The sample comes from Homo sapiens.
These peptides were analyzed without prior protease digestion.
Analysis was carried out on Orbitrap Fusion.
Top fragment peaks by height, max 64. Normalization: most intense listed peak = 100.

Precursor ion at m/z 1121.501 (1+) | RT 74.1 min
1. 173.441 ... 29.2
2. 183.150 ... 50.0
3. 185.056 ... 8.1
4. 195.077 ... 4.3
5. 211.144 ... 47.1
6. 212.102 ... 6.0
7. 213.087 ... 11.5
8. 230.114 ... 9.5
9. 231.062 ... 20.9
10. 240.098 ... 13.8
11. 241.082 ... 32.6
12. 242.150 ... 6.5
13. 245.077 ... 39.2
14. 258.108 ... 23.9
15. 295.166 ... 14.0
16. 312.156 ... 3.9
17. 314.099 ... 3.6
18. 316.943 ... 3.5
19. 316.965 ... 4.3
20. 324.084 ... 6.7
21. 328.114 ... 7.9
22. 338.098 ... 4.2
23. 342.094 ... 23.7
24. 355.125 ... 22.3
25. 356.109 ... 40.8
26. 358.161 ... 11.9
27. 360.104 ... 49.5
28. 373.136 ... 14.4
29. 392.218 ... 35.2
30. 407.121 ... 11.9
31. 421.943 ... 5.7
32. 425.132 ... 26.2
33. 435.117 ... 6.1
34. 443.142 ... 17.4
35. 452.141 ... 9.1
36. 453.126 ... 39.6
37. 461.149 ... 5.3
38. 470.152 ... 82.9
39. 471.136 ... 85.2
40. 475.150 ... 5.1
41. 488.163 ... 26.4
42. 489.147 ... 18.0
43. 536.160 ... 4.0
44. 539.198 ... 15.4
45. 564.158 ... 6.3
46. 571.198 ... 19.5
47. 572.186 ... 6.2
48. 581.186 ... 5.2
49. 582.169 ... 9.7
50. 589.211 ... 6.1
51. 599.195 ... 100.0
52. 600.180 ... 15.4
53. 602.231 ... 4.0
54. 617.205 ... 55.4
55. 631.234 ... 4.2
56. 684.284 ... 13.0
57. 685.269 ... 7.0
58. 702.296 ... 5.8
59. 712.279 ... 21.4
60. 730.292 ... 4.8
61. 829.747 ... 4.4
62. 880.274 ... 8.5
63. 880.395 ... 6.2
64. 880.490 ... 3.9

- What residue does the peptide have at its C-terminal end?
  Y, tyrosine.

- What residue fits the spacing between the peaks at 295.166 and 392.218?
  Observed 97.052, residue mass 97.053, matched to proline (P).

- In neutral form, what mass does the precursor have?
  1120.494 Da, i.e. (m/z − 1.00728) × 1.

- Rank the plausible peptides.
  QEDDEIPLY
Estimated confidence: 99%
Could also be: -

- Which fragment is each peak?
    183.150 int IP-CO
  211.144 int IP
  230.114 a2
  231.062 int DD
  245.077 int ED
  258.108 b2
  295.166 y2
  342.094 int EDD-H2O
  358.161 int DEI
  360.104 int EDD
  373.136 b3
  392.218 y3
  470.152 b4-H2O
  471.136 b4-NH3
  488.163 b4
  489.147 int EDDE
  589.211 a5
  599.195 b5-H2O
  600.180 b5-NH3
  617.205 b5
  702.296 a6
  712.279 b6-H2O
  730.292 b6

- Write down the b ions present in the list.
  b2, b3, b4, b5 and b6.

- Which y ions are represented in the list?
  y2 and y3.

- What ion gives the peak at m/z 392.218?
  m/z 392.218 is y3: the last 3 residues (PLY), charge 1+.

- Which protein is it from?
  Cytochrome c oxidase subunit 7A2, mitochondrial (COX7A2, P14406), residues 36 to 44.